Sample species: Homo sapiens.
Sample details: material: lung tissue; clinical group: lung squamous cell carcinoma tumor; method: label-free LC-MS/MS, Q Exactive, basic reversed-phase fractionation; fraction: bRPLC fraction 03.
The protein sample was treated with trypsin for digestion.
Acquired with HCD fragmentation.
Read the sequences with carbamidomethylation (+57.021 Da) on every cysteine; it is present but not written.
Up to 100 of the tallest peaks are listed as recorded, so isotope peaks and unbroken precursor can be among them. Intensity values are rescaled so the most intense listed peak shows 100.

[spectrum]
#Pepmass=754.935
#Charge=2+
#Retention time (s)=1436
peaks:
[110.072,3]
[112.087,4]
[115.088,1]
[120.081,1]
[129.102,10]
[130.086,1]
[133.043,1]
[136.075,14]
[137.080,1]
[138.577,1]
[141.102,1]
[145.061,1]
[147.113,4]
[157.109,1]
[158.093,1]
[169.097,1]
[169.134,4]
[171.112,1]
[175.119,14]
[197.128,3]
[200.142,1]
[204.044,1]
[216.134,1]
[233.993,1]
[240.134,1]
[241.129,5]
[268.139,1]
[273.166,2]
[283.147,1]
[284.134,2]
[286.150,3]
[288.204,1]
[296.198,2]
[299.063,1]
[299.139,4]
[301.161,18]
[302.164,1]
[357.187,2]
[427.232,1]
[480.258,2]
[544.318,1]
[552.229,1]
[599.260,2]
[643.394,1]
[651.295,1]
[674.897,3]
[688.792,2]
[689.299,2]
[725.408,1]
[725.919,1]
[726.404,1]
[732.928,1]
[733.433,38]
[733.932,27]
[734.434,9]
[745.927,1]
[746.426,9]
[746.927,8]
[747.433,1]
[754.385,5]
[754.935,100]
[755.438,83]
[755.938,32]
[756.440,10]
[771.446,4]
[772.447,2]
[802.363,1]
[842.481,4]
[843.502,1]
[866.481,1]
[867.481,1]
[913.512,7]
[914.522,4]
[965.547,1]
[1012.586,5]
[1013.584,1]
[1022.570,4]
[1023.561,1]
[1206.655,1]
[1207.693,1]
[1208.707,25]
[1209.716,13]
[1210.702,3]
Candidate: (+43.01)-TRPVVAAGAVGLAQR, probability 0.99
Modified residues: carbamylation on the N-terminus
Chemical formula: C64H113N23O19
Backbone bonds with an ion: 10 of 14
Source protein: Medium-chain specific acyl-CoA dehydrogenase, mitochondrial (ACADM, P11310)
Protein positions: 280-294
Species: Homo sapiens
Order taken from the database: P3-V4, G8-A9, L12-Q14
What each peak is:
  754.935 precursor 2+
  755.438 precursor 2+ M+1
  755.938 precursor 2+ M+2
  1208.707 y13
  301.161 b2
  175.119 y1
  1209.716 y13 M+1
  756.440 precursor 2+ M+3
  746.426 precursor-NH3 2+
  746.927 precursor-NH3 2+ M+1
  913.512 y10
  1012.586 y11
  169.134 int PV-CO
  112.087 imm. R-NH3
  914.522 y10 M+1
  1022.570 b11
  842.481 y9
  771.446 y8
  286.150 y2-NH3
  197.128 int PV
  772.447 y8 M+1
  357.187 y3-NH3
  273.166 a2
  296.198 int PVV
  480.258 b4-NH3
  284.134 b2-NH3
  747.433 precursor-NH3 2+ M+2
  157.109 y1-H2O
  866.481 b9
  158.093 y1-NH3
  965.547 b10
  1013.584 y11 M+1
  302.164 b2 M+1
  867.481 b9 M+1
  745.927 precursor-H2O 2+
  544.318 y5
  643.394 y6
  145.061 b1
  171.112 int VA
  283.147 b2-H2O